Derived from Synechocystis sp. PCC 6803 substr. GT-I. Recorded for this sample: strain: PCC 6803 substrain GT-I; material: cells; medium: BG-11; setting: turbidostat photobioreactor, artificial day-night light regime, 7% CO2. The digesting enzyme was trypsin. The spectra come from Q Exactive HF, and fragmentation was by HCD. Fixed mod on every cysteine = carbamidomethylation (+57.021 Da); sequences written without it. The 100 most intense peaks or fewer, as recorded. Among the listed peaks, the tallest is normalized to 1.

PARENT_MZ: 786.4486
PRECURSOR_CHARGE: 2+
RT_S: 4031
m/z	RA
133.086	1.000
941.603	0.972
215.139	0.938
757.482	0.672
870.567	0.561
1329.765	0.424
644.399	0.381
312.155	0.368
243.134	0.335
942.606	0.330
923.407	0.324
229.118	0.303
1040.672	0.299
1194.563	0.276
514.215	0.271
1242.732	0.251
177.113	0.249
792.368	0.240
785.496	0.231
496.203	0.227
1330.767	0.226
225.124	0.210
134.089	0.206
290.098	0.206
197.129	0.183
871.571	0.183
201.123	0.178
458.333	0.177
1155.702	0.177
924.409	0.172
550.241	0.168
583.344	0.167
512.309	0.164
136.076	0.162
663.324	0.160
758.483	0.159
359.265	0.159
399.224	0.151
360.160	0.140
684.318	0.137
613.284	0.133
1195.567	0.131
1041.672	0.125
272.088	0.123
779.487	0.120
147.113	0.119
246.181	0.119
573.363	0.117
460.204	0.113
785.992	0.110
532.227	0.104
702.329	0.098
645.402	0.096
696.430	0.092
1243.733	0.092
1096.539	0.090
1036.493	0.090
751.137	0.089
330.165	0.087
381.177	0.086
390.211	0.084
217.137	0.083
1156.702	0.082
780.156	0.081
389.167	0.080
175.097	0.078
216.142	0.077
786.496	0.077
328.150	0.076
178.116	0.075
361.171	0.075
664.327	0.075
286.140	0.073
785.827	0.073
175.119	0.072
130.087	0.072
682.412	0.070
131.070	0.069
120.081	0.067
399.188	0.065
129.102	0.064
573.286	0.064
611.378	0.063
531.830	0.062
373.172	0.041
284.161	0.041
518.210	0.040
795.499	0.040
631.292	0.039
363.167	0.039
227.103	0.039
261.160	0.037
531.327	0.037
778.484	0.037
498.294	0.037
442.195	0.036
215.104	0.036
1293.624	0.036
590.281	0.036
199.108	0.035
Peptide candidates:
- ELSSDVAILADVLVK [almost certain]
Mods: none; Monoisotopic mass: 1570.8818 Da; Error: +0.5 ppm; Cleavages seen: 13 of 14; Measured neutral mass: 1570.883 Da
Annotation:
y1-H2O 129.102
y1-NH3 130.087
y1 147.113
int LS 201.123
int DV 215.104
a2 215.139
a2 M+1 216.142
b2-H2O 225.124
b2 243.134
y2 246.181
int SSD-H2O 272.088
int DVA 286.140
int SSD 290.098
b3-H2O 312.155
b3 330.165
y3 359.265
int SDVA 373.172
int SSDV 389.167
b4-H2O 399.188
int DVAI 399.224
y4 458.333
b5-H2O 514.215
b5 532.227
y5 573.363
b6-H2O 613.284
b6 631.292
y6 644.399
y6 M+1 645.402
b7-H2O 684.318
b7 702.329
y7 757.482
y7 M+1 758.483
y8 870.567
y8 M+1 871.571
y9 941.603
y9 M+1 942.606
y10 1040.672
y10 M+1 1041.672
y11 1155.702
y11 M+1 1156.702
y12 1242.732
y12 M+1 1243.733
y13 1329.765
y13 M+1 1330.767